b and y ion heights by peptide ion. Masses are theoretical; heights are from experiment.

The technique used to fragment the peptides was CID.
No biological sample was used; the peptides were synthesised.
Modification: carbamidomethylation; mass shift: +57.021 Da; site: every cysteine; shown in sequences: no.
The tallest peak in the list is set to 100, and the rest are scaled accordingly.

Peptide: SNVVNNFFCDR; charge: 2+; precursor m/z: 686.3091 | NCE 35
202.08 (10%) = b2
290.15 (8%) = y2
301.15 (37%) = b3
372.66 (2%) = y5++
400.22 (21%) = b4
450.18 (35%) = y3
486.70 (2%) = y7++
514.26 (8%) = b5
536.24 (3%) = y8++
585.77 (28%) = y9++
597.24 (65%) = y4
628.30 (10%) = b6
642.79 (6%) = y10++
744.31 (34%) = y5
775.37 (15%) = b7
858.36 (32%) = y6
922.44 (9%) = b8
972.40 (100%) = y7
1071.47 (67%) = y8
1082.47 (6%) = b9
1170.54 (10%) = y9
1197.50 (6%) = b10

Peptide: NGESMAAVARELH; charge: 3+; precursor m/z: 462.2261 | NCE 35
156.08 (5%) = y1
172.07 (8%) = b2
269.16 (3%) = y2
301.11 (17%) = b3
313.17 (3%) = y5++
362.71 (11%) = y6++
388.15 (2%) = b4
398.20 (21%) = y3
433.75 (56%) = y8++
499.27 (48%) = y9++
542.78 (100%) = y10++
558.76 (3%) = b11++
607.30 (24%) = y11++
615.30 (3%) = b12++
625.34 (2%) = y5
635.81 (38%) = y12++

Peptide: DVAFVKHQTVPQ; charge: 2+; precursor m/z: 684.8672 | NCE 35
244.13 (41%) = y2
286.14 (2%) = b3
343.20 (1%) = y3
355.19 (1%) = y6++
433.21 (3%) = b4
532.28 (3%) = b5
542.30 (5%) = y9++
563.31 (6%) = b10++
572.30 (1%) = y5
577.82 (8%) = y10++
611.83 (4%) = b11++
627.35 (7%) = y11++
660.37 (2%) = b6
709.36 (3%) = y6
797.43 (3%) = b7
837.46 (6%) = y7
925.49 (3%) = b8
936.53 (4%) = y8
1026.54 (5%) = b9
1125.61 (100%) = b10

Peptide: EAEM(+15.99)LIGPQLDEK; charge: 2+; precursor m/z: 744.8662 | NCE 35
276.16 (3%) = y2
391.18 (4%) = y3
477.16 (1%) = b4
504.27 (3%) = y4
580.30 (2%) = y10++
590.25 (9%) = b5
644.83 (5%) = y11++
703.33 (33%) = b6
729.38 (13%) = y6
760.35 (4%) = b7
786.40 (100%) = y7
899.48 (21%) = y8
985.47 (3%) = b9
1012.57 (5%) = y9
1098.55 (4%) = b10
1159.60 (3%) = y10
1213.58 (5%) = b11
1342.62 (2%) = b12

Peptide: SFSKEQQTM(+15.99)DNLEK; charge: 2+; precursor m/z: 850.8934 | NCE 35
276.16 (6%) = y2
389.24 (12%) = y3
450.23 (12%) = b4
503.28 (65%) = y4
561.76 (24%) = y9++
579.28 (41%) = b5
618.31 (24%) = y5
690.33 (47%) = y11++
707.34 (24%) = b6
713.32 (12%) = b12++
733.84 (100%) = y12++
765.34 (24%) = y6
777.84 (6%) = b13++
807.38 (12%) = y13++
835.39 (35%) = b7
866.39 (41%) = y7
936.44 (12%) = b8
994.45 (29%) = y8
1083.48 (12%) = b9
1122.51 (41%) = y9
1198.50 (65%) = b10
1251.55 (71%) = y10
1312.55 (12%) = b11
1425.63 (18%) = b12
1466.68 (6%) = y12
1554.67 (18%) = b13

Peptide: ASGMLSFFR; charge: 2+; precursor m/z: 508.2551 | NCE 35
159.08 (7%) = b2
175.12 (3%) = y1
216.10 (6%) = b3
322.19 (14%) = y2
335.19 (1%) = y5++
347.14 (20%) = b4
400.71 (1%) = y6++
429.22 (8%) = y7++
460.22 (51%) = b5
469.26 (29%) = y3
472.74 (15%) = y8++
547.25 (10%) = b6
556.29 (100%) = y4
669.37 (80%) = y5
694.32 (6%) = b7
800.41 (8%) = y6
841.39 (5%) = b8
857.43 (44%) = y7
944.47 (2%) = y8

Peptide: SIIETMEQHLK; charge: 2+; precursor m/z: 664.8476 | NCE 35
201.12 (5%) = b2
260.20 (4%) = y2
314.21 (9%) = b3
397.26 (10%) = y3
443.25 (9%) = b4
508.25 (16%) = y8++
525.31 (12%) = y4
544.30 (7%) = b5
564.79 (100%) = y9++
591.79 (2%) = b10++
621.33 (5%) = y10++
654.36 (22%) = y5
675.34 (2%) = b6
785.40 (30%) = y6
804.38 (4%) = b7
886.45 (59%) = y7
932.44 (3%) = b8
1015.49 (48%) = y8
1069.50 (9%) = b9
1128.57 (25%) = y9
1182.58 (18%) = b10

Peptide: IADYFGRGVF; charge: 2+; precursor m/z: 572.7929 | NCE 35
166.09 (15%) = y1
185.13 (11%) = b2
300.16 (19%) = b3
322.18 (3%) = y3
341.69 (1%) = y6++
412.21 (1%) = b7++
440.72 (7%) = b8++
463.22 (13%) = b4
478.28 (4%) = y4
480.73 (15%) = y8++
490.25 (100%) = b9++
516.25 (5%) = y9++
535.30 (53%) = y5
610.29 (21%) = b5
667.31 (3%) = b6
682.37 (51%) = y6
823.41 (15%) = b7
845.43 (17%) = y7
880.43 (9%) = b8
960.46 (52%) = y8
979.50 (83%) = b9
1031.49 (8%) = y9

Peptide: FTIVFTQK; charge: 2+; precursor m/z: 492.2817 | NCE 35
147.11 (2%) = y1
249.12 (37%) = b2
275.17 (2%) = y2
362.21 (8%) = b3
368.22 (10%) = y6++
376.22 (10%) = y3
418.75 (3%) = y7++
461.28 (16%) = b4
523.29 (39%) = y4
608.34 (4%) = b5
622.36 (55%) = y5
709.39 (2%) = b6
735.44 (100%) = y6
836.49 (8%) = y7
837.45 (6%) = b7

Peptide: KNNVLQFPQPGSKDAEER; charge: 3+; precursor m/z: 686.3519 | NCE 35
228.63 (2%) = b4++
243.15 (3%) = b2
304.16 (25%) = y2
349.20 (1%) = b6++
357.19 (2%) = b3
374.19 (3%) = y6++
417.70 (3%) = y7++
422.74 (3%) = b7++
433.20 (3%) = y3
446.21 (2%) = y8++
456.26 (8%) = b4
471.26 (2%) = b8++
494.74 (44%) = y9++
504.24 (18%) = y4
535.29 (5%) = b9++
558.77 (3%) = y10++
569.34 (11%) = b5
583.82 (1%) = b10++
607.29 (42%) = y11++
612.33 (3%) = b11++
619.27 (18%) = y5
655.85 (7%) = b12++
680.83 (2%) = y12++
697.40 (13%) = b6
744.86 (14%) = y13++
747.36 (4%) = y6
777.41 (15%) = b14++
801.40 (54%) = y14++
812.93 (5%) = b15++
834.40 (7%) = y7
844.47 (37%) = b7
850.93 (23%) = y15++
877.45 (39%) = b16++
891.42 (11%) = y8
907.96 (28%) = y16++
941.52 (12%) = b8
964.98 (100%) = y17++
988.47 (75%) = y9
1069.58 (21%) = b9
1116.53 (3%) = y10
1213.58 (9%) = y11
1360.65 (3%) = y12

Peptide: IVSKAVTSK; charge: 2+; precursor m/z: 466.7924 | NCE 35
147.11 (4%) = y1
213.16 (18%) = b2
214.65 (1%) = b4++
234.14 (3%) = y2
300.19 (3%) = b3
317.20 (2%) = y6++
335.19 (5%) = y3
360.72 (25%) = y7++
393.74 (1%) = b8++
410.25 (23%) = y8++
428.29 (2%) = b4
434.26 (9%) = y4
499.32 (2%) = b5
505.30 (15%) = y5
598.39 (3%) = b6
633.39 (7%) = y6
699.44 (3%) = b7
720.43 (100%) = y7
786.47 (5%) = b8
819.49 (5%) = y8

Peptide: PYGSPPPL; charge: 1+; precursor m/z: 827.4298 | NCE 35
326.21 (18%) = y3
405.18 (1%) = b4
423.26 (100%) = y4
502.23 (8%) = b5
510.29 (2%) = y5
599.28 (3%) = b6
696.34 (2%) = b7
730.38 (1%) = y7